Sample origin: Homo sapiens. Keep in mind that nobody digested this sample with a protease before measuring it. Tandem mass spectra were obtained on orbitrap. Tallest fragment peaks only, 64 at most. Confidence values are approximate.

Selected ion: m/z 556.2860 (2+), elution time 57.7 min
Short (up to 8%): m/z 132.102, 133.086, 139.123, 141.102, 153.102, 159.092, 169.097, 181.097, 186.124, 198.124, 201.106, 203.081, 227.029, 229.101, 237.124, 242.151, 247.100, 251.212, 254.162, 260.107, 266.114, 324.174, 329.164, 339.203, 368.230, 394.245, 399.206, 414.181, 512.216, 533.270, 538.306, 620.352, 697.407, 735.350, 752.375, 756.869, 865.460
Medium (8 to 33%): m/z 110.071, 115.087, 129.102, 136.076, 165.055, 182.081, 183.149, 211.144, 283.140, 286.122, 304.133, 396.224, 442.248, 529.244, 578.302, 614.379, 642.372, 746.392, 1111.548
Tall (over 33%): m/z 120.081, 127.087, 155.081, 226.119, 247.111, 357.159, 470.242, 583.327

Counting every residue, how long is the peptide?
Length: 11 residues.

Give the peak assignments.
ion	m/z
a2	183.149
b2	211.144
y2-H2O	229.101
int. GAL	242.151
y2	247.111
int. MGA	260.107
int. PQG	283.140
y3-H2O	286.122
y3	304.133
b3-H2O	324.174
int. LPQ	339.203
int. PMGA	357.159
int. LPQG	396.224
b4	399.206
y4-H2O	414.181
a5	442.248
b5	470.242
y5-NH3	512.216
y5	529.244
b6	583.327
b9	865.460

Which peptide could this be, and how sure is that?
LPMGALPQGPM, near certain